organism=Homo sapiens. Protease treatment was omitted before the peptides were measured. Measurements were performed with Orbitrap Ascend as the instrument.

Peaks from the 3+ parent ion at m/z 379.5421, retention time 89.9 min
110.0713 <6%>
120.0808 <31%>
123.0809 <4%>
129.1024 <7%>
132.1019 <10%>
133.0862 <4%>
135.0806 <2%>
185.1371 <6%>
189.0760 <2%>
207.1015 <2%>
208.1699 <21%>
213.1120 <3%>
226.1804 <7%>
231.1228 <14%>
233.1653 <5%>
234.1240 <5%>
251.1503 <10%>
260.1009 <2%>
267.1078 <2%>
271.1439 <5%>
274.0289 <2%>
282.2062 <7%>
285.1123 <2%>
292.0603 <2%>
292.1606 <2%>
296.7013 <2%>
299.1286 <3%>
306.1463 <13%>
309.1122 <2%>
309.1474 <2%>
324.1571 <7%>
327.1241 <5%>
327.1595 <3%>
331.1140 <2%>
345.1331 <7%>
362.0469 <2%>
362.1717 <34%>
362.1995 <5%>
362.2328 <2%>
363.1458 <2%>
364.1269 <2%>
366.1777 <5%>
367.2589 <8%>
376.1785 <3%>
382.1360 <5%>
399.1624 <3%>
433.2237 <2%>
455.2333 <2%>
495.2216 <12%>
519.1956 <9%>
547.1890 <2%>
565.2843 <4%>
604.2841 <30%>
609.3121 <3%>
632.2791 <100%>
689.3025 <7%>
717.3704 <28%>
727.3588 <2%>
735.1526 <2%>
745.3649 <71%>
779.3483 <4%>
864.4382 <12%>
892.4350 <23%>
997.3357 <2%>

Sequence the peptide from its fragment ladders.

With m/z 379.5421 and charge 3+, the precursor has a neutral mass of 1135.604 Da.

b series, read from the N-terminus, beginning at a proton (1.007):
b2 251.1503: +250.1430 = a gap, perhaps H + L/I
b3 366.1777: +115.0274 = D
b4 495.2216: +129.0439 = E
b5 632.2791: +137.0575 = H
b6 745.3649: +113.0858 = L/I
b7 892.4350: +147.0701 = F
MH+ - H2O - last b ion: 226.17 = a mass that would fit L/I + L/I

These steps get as far as <250.1430>DEHLF<226.17>, leaving the gaps open. L is written for L/I.

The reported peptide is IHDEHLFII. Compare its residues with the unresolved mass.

The gap of 250.1430 is IH, calculated 250.143.
The gap of 226.17 is II, calculated 226.168.
The peptide's calculated mass is 1135.603 Da.

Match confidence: firm, 99%
Assignments:
ion	m/z
immonium H	110.0713
immonium F	120.0808
y1	132.1019
b2	251.1503
int. EH	267.1078
int. HDE-H2O	364.1269
b3	366.1777
int. HDE	382.1360
b4	495.2216
int. HDEH	519.1956
a5	604.2841
b5	632.2791
a6	717.3704
b6-H2O	727.3588
b6	745.3649
a7	864.4382
b7	892.4350